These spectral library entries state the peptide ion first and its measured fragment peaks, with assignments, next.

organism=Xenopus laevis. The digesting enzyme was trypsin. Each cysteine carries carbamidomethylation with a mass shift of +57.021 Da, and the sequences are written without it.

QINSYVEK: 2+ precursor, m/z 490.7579
  84.047/182
  84.083/126 "immonium K-NH3"
  86.095/159 "immonium L/I"
  102.055/120 "immonium E"
  110.072/205
  129.064/205
  129.106/230
  130.090/275 "y_1-NH3"
  136.076/253 "immonium Y"
  147.111/252 "y_1"
  168.133/184
  174.086/159
  196.145/532
  197.126/762
  200.140/159
  201.115/160
  202.087/123
  209.096/175
  214.146/182
  214.161/252 "a_2"
  215.141/162
  223.107/137
  224.141/283 "b_2-H2O"
  225.118/161 "b_2-NH3"
  230.137/188
  240.131/207
  241.131/149
  251.102/136
  258.151/606 "y_2-H2O"
  261.143/123 "y_4-NH3++"
  276.155/366 "y_2"
  320.136/301
  339.172/300 "b_3-NH3"
  339.195/161
  347.132/166 "internal-NSY-H2O"
  350.179/91
  365.147/343 "internal-NSY"
  375.225/397 "y_3"
  397.140/103
  398.204/114
  407.209/97
  408.188/234
  409.199/136
  419.225/296
  425.211/143 "b_4-H2O"
  426.203/120 "b_4-NH3"
  432.212/97
  442.238/97
  482.271/182
  526.230/91
  530.245/97
  538.278/416 "y_4"
  548.221/115
  548.278/182
  551.261/97
  560.283/350
  570.273/250
  571.233/211
  588.283/318 "b_5-H2O"
  590.281/114
  593.271/114
  622.326/97
  625.282/114
  625.323/329 "y_5"
  675.360/136
  679.328/97
  687.343/143 "b_6-H2O"
  703.317/103
  709.340/114
  722.320/321 "y_6-NH3"
  735.400/91
  739.326/137
  739.347/275 "y_6"
  739.381/323
  740.372/334
  750.348/97
  768.546/91
  772.329/97
  806.383/74
  816.395/114 "b_7-H2O"
  853.455/91
  959.468/45
  962.509/999
  993.458/120
  1114.531/97
Assignment confidence: high

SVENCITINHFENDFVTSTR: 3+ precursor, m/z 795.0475
  86.095/129 "immonium L/I"
  110.073/140 "immonium H"
  120.080/121 "immonium F"
  133.040/130
  159.112/999 "a_2"
  178.052/147
  187.093/149
  187.106/428 "b_2"
  187.144/123
  197.130/178
  201.120/166
  210.024/205
  226.083/205 "internal-EN-H2O"
  235.080/203
  244.096/139 "internal-EN"
  246.123/139
  252.100/139
  252.115/168 "internal-NH"
  257.128/196
  275.076/147
  276.165/174 "y_2"
  285.139/141 "internal-HF"
  298.147/119 "b_3-H2O"
  313.111/138
  316.142/201 "b_3"
  329.179/106 "internal-TIN"
  358.115/129
  363.177/148
  363.208/121 "y_3"
  386.120/261
  387.109/140
  388.168/131 "internal-NCI"
  404.117/186
  430.197/169 "b_4"
  447.232/120 "y_4-NH3"
  449.210/103
  454.172/122
  464.225/112
  464.251/412 "y_4"
  472.197/122
  482.192/115
  523.253/110
  563.321/177 "y_5"
  564.316/209
  582.243/186
  600.246/160
  613.313/141
  643.261/151
  710.364/307
  710.391/540 "y_6"
  717.318/111
  790.401/194 "y_13++"
  840.903/242 "y_14++"
  841.425/200
  880.420/106
  889.447/120
  897.451/233 "y_15++"
  897.975/168
  939.424/112
  939.458/269 "y_8"
  939.481/241
  940.445/129
  977.463/176 "y_16++"
  977.977/106 "y_16++ M+1"
  1034.473/102 "y_17++"
  1034.995/111
  1050.518/119 "y_9-H2O"
  1068.471/102
  1068.509/365 "y_9"
  1068.553/111
  1069.459/185
  1090.507/121 "y_18-NH3++"
  1091.029/166
  1099.002/261 "y_18++"
  1099.034/391
  1099.523/204
  1099.556/131
  1215.557/299 "y_10"
  1215.587/251
  1215.623/402
  1216.487/102
  1216.541/167
  1217.561/101
  1352.622/156 "y_11"
  1352.627/131
  1352.683/181
  1353.603/214
  1389.672/124
  1414.633/129
  1449.617/119
  1449.628/111 "y_12-NH3"
  1466.627/166
  1466.696/449 "y_12"
  1466.741/141
  1467.663/122
  1663.809/220 "y_14-NH3"
  1680.752/187
  1680.834/540 "y_14"
  2050.947/215 "y_17-NH3"
  2068.031/296 "y_17"
Assignment confidence: fairly high

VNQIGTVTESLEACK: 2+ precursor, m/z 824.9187
  84.045/187 "immonium E-H2O"
  86.097/94 "immonium L/I"
  101.071/449 "immonium Q"
  129.102/64 "y_1-H2O"
  132.076/119
  147.113/75 "y_1"
  169.099/85
  173.128/99 "internal-TV-CO"
  183.112/65 "internal-TV-H2O"
  186.122/89 "a_2"
  196.144/122
  197.093/157 "b_2-NH3"
  197.128/167
  201.124/140 "internal-TV"
  209.056/109
  214.117/729 "b_2"
  214.153/205 "internal-QI-CO"
  226.083/232
  231.099/86 "internal-TE"
  231.144/284
  232.076/86 "internal-AC"
  242.153/76 "internal-QI"
  243.108/555 "internal-NQ"
  243.135/77 "internal-LE"
  254.152/75
  289.136/115 "y_2-H2O"
  290.120/55 "y_2-NH3"
  293.164/80
  294.149/73
  297.148/66
  297.164/70
  300.122/152 "internal-TES-H2O"
  307.146/776 "y_2"
  311.178/69
  312.162/133 "internal-VTE-H2O"
  314.183/116 "a_3"
  318.132/113 "internal-TES"
  324.170/83 "b_3-H2O"
  325.154/236 "b_3-NH3"
  330.169/130 "internal-VTE"
  339.157/59
  341.186/67
  342.167/530
  342.182/999 "b_3"
  353.221/57
  356.195/149 "internal-NQI"
  365.178/145
  365.192/136
  378.162/98
  378.185/603 "y_3"
  379.172/77
  383.190/76
  393.217/270
  401.212/59
  410.250/107
  413.207/148
  427.267/55 "a_4"
  436.261/92
  441.204/56
  452.206/58
  452.225/95
  455.255/68 "b_4"
  464.252/59
  470.224/73
  489.220/152 "y_4-H2O"
  507.197/97
  507.232/359 "y_4"
  542.250/82
  551.287/65
  560.243/72
  578.300/69
  595.321/73 "b_6-H2O"
  613.324/68 "b_6"
  620.279/62
  620.315/173 "y_5"
  652.335/90
  689.328/58 "y_6-H2O"
  707.325/152 "y_6"
  707.356/340
  799.398/66
  836.362/78
  836.393/113 "y_7"
  937.417/312 "y_8"
  937.451/282
  938.472/86
  1036.475/81
  1036.509/126 "y_9"
  1036.534/84
  1137.526/89 "y_10"
  1137.572/118
  1176.554/76 "y_11-H2O"
  1176.591/79
  1194.540/156
  1194.581/823 "y_11"
  1194.617/168
  1195.553/240
  1307.600/60
  1307.645/92 "y_12"
  1307.695/125
  1417.728/108 "y_13-H2O"
Assignment confidence: high

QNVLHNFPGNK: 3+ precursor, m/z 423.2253
  84.047/113 "immonium Q-NH3"
  84.082/82 "immonium K-NH3"
  86.098/278 "immonium L/I"
  110.071/103 "immonium H"
  120.082/279 "immonium F"
  129.103/185 "y_1-H2O"
  136.075/102
  147.112/139 "y_1"
  157.133/148
  244.173/132
  247.647/113
  251.154/133
  252.108/92
  261.157/93 "y_2"
  283.133/71
  284.171/67
  287.124/92
  297.169/74
  318.177/124 "y_3"
  324.162/67 "b_3-H2O"
  325.150/112 "b_3-NH3"
  345.225/67
  357.173/102
  367.244/74
  371.192/78
  371.241/95
  372.217/85
  380.194/107
  388.274/74
  393.209/102
  397.215/106 "y_4-H2O"
  411.218/71
  414.729/123
  415.231/982 "y_4"
  415.253/113
  437.245/122 "b_4-H2O"
  455.245/74 "b_4"
  460.252/144
  461.266/112
  479.260/93
  489.295/64
  495.261/61 "b_9-H2O++"
  529.234/102
  532.278/61
  559.331/126
  562.307/114 "y_5"
  570.300/64 "y_10++"
  572.341/67
  574.269/74
  574.302/142 "b_5-H2O"
  575.296/132 "b_5-NH3"
  578.780/62
  581.307/186
  618.315/112
  645.332/102
  659.314/105 "y_6-NH3"
  660.343/71
  660.384/165
  661.313/84
  661.359/270
  661.387/413
  672.290/82
  672.315/102
  672.330/144
  676.349/249 "y_6"
  688.351/92 "b_6-H2O"
  688.357/154
  689.311/82
  689.346/145 "b_6-NH3"
  695.337/51
  707.350/59
  725.384/51
  731.337/41
  732.378/215
  732.409/118
  742.376/51
  751.357/41
  752.361/54
  773.367/115
  798.356/71
  808.380/41
  809.423/74
  813.380/61
  813.389/156 "y_7"
  813.430/135
  819.387/72
  836.412/41 "b_7-NH3"
  836.435/92
  844.528/98
  926.493/379 "y_8"
  941.519/85
  1025.574/187 "y_9"
  1087.515/23
  1121.586/62 "b_10"
  1233.658/82
  1249.665/999
  1250.617/174
  1250.645/258
  1267.664/539 "prec"
  1267.713/404
Assignment confidence: high